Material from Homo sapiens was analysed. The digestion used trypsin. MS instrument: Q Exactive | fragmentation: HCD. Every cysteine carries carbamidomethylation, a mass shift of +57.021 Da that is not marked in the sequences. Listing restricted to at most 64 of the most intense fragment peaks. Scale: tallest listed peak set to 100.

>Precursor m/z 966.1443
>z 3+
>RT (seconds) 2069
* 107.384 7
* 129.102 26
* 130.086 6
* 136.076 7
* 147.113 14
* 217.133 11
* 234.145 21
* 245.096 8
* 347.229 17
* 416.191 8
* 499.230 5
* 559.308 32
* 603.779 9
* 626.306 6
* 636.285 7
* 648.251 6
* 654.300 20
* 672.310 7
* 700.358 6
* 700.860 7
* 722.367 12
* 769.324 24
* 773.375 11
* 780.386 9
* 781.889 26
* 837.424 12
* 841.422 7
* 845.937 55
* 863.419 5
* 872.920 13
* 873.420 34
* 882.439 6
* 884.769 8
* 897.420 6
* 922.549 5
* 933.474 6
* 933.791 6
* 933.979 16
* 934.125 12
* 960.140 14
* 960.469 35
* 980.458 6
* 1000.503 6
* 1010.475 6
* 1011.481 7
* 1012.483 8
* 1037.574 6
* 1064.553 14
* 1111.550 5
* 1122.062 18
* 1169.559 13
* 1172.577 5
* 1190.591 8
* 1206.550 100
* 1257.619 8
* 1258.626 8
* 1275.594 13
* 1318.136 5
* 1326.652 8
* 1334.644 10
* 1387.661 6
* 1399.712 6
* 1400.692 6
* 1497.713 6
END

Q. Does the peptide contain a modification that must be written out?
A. Yes, namely deamidation on N7.

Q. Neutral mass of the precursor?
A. Taking the proton mass 1.00728 off the m/z and then multiplying by 3 gives 2895.411 Da.

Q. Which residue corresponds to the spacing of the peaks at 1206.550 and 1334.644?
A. The gap is 128.094, which matches lysine (K), residue mass 128.095.

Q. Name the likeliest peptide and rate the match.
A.
1. PFGNTHN(deam)KFKLNYKPEEEYPDLSK - 99%

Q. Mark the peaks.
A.
y1-H2O 129.102
y1-NH3 130.086
imm(Y) 136.076
y1 147.113
a2 217.133
y2 234.145
y3 347.229
b4 416.191
b5-H2O 499.230
y5 559.308
y10²⁺ 603.779
a6 626.306
b6-H2O 636.285
internal PEEEY 648.251
b6 654.300
b12²⁺ 700.358
b12²⁺ M+1 700.860
y6 722.367
b7 769.324
b13-NH3²⁺ 773.375
b13²⁺ 781.889
b14-NH3²⁺ 837.424
b14²⁺ 845.937
y22³⁺ 884.769
b8 897.420
y23³⁺ 933.791
y23³⁺ M+1 934.125
prec-H2O³⁺ 960.140
prec-NH3³⁺ 960.469
y8 980.458
y16²⁺ 1000.503
y17²⁺ 1064.553
y18²⁺ 1122.062
b19²⁺ 1169.559
b10 1172.577
y19²⁺ 1190.591
y10 1206.550
b21²⁺ 1275.594
y22-NH3²⁺ 1318.136
y22²⁺ 1326.652
y11 1334.644
b12 1399.712
y12 1497.713